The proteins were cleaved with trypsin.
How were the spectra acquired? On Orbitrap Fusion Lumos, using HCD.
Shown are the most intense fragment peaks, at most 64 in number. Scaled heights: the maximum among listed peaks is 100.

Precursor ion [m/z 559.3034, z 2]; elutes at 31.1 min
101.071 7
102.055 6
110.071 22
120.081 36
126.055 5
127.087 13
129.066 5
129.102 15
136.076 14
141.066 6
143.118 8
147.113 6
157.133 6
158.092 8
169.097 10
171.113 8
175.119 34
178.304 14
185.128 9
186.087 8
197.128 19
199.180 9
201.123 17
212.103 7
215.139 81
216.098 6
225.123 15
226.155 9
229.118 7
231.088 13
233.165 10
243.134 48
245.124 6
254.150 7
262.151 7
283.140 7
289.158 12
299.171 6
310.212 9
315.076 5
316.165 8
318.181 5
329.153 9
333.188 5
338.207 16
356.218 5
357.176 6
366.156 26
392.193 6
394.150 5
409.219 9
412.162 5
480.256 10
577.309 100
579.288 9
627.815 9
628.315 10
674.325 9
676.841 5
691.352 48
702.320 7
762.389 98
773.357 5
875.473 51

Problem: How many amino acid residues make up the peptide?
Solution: 10 amino acid residues.

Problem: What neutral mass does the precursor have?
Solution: From (m/z − 1.00728) × 2 we get 1116.592 Da.

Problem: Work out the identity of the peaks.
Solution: y1 = 175.119, y2 = 262.151, y3 = 409.219, y4 = 480.256, y5 = 577.309, y5^2 = 289.158, y6 = 691.352, y7 = 762.389, y8 = 875.473, b2 = 243.134, b3 = 356.218, y1-NH3 = 158.092, y2-NH3 = 245.124, y3-NH3 = 392.193, y6-NH3 = 674.325, b2-H2O = 225.123, b3-H2O = 338.207, a1 = 102.055, a2 = 215.139, internal IA-CO = 157.133, internal PA = 169.097, internal IA = 185.128, internal AN = 186.087, internal NP = 212.103, internal ANP = 283.140, internal IAN = 299.171, internal PAF = 316.165, F immonium = 120.081

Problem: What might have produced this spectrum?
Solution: ELIANPAFSR (almost certain)

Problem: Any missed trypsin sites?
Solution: None were missed.